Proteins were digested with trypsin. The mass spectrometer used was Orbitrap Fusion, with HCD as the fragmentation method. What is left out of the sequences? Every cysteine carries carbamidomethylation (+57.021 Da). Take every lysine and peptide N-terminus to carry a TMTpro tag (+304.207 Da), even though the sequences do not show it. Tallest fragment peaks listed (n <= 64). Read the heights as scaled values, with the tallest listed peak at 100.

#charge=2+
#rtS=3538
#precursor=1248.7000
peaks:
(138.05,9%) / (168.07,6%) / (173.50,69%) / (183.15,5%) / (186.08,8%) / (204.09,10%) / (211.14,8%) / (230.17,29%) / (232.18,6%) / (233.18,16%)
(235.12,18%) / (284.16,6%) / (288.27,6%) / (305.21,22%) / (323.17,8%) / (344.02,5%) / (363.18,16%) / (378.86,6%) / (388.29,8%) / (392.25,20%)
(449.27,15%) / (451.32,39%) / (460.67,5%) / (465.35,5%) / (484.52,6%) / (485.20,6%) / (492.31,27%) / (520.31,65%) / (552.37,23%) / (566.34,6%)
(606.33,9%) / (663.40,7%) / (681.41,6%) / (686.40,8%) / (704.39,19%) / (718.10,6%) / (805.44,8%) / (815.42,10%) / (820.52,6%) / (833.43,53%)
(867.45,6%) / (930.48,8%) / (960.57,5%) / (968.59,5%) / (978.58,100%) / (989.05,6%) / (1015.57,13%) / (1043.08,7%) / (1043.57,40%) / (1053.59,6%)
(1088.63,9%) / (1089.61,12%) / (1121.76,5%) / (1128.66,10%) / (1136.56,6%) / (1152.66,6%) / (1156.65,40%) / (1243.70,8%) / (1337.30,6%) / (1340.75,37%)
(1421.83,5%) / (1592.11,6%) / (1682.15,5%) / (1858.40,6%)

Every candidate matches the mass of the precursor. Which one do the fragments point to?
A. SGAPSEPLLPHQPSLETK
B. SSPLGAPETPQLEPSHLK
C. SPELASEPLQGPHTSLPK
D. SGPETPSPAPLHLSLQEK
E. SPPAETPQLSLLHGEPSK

SGAPSEPLLPHQPSLETK (A). Matched b and y ions stand at 15 for A, 3 for B, 2 for C, 3 for D and 2 for E.

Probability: 99%
Explained peaks: 183.15 int PL-28 | 211.14 int PL | 235.12 int PH | 305.21 whole tag | 363.18 int PHQ | 392.25 b1 | 449.27 b2 | 451.32 y1 | 492.31 a3 | 520.31 b3 | 552.37 y2 | 663.40 y3-18 | 681.41 y3 | 686.40 int PLLPHQ | 704.39 b5 | 805.44 a6 | 815.42 b6-18 | 833.43 b6 | 930.48 b7 | 960.57 y6-18 | 978.58 y6 | 989.05 y15^2 | 1015.57 y16-18^2 | 1043.57 b8 | 1088.63 y7-18 | 1089.61 y7-17 | 1128.66 a9 | 1156.65 b9 | 1243.70 y8 | 1340.75 y9